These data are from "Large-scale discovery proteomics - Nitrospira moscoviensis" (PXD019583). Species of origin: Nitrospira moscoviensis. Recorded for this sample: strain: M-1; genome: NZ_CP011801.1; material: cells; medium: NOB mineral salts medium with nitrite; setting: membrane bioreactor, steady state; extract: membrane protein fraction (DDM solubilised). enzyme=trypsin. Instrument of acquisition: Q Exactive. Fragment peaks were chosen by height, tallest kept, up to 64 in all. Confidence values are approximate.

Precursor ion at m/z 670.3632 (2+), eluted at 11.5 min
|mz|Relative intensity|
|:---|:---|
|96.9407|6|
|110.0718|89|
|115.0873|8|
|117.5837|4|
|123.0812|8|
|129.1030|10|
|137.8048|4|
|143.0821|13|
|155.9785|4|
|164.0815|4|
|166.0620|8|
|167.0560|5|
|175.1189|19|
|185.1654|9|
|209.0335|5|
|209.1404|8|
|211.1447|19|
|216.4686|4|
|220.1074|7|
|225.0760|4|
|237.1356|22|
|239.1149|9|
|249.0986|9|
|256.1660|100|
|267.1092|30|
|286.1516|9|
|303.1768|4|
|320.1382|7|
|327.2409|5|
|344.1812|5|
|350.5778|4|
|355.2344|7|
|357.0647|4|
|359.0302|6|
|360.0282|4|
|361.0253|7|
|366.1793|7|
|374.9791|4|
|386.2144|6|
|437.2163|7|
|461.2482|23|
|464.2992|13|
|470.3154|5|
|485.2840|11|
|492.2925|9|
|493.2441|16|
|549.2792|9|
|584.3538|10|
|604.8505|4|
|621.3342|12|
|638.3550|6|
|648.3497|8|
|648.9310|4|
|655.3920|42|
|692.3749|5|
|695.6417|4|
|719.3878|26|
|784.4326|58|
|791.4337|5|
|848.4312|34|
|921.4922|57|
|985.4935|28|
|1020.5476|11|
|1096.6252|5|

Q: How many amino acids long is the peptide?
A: Residues: 12.

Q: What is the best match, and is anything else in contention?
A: AALVHEAVVM[+15.9949]QR
Conf.: 0.99

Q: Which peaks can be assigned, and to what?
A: 110.07 [immonium H] | 115.09 [a2] | 143.08 [b2] | 175.12 [y1] | 209.14 [int. VH-CO] | 237.14 [int. VH] | 239.11 [int. HE-CO] | 249.10 [int. HE-H2O] | 256.17 [b3] | 267.11 [int. HE] | 286.15 [y2-NH3] | 303.18 [y2] | 327.24 [a4] | 355.23 [b4] | 366.18 [int. VHE] | 386.21 [y3-CH4SO] | 437.22 [int. VHEA] | 461.25 [y8-CH4SO 2+] | 464.30 [a5] | 485.28 [y4-CH4SO] | 492.29 [b5] | 493.24 [y8 2+] | 549.28 [y4] | 584.35 [y5-CH4SO] | 621.33 [b6] | 648.35 [y5] | 655.39 [y6-CH4SO] | 692.37 [b7] | 719.39 [y6] | 784.43 [y7-CH4SO] | 791.43 [b8] | 848.43 [y7] | 921.49 [y8-CH4SO] | 985.49 [y8]

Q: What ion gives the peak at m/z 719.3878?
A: m/z 719.3878 corresponds to y6, i.e. the last 6 residues (AVVMQR), charge 1+.